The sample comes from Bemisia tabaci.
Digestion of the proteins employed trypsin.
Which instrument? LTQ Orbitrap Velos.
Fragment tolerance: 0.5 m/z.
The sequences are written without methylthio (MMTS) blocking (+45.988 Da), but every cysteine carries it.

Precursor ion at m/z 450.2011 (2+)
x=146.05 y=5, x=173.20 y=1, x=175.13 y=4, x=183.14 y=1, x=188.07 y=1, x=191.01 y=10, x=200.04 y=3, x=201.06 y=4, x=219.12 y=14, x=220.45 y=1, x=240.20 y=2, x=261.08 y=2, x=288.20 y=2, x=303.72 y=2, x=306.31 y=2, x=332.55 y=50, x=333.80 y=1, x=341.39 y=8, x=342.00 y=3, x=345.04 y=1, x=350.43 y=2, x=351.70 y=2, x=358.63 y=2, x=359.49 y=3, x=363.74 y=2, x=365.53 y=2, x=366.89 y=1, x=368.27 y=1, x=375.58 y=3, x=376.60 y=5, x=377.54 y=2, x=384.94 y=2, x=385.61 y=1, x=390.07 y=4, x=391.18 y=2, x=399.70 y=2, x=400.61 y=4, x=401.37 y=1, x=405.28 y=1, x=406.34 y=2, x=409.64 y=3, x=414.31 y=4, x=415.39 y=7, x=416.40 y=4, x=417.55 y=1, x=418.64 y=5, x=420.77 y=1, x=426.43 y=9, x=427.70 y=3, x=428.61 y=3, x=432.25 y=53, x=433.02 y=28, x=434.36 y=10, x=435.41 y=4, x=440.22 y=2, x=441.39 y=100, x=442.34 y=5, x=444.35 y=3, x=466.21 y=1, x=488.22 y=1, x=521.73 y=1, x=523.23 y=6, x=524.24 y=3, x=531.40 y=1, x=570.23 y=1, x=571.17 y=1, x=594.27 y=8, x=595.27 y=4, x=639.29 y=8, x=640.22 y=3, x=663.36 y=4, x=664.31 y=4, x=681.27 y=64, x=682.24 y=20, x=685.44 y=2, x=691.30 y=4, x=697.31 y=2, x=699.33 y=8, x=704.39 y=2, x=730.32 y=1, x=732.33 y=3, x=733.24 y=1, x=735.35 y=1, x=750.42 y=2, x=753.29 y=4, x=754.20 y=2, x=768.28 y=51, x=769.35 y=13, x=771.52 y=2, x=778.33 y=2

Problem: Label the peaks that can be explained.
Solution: 523.23 -> y(5); 594.27 -> y(6); 681.27 -> y(7); 768.28 -> y(8); 219.12 -> b(2); 682.24 -> b(7); 753.29 -> b(8); 663.36 -> y(7)-18; 750.42 -> y(8)-18; 191.01 -> a(2); 441.39 -> p-18(2+); 595.27 -> y(6) isotope; 754.20 -> b(8) isotope; 769.35 -> y(8) isotope

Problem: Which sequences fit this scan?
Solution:
1. MSSAM[+15.9949]SAAK - 0.99

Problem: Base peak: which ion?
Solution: m/z: 441.39 | Ion: p-18(2+) | Description: the whole peptide after loss of water

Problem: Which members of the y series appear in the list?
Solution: y5, y6, y7 and y8.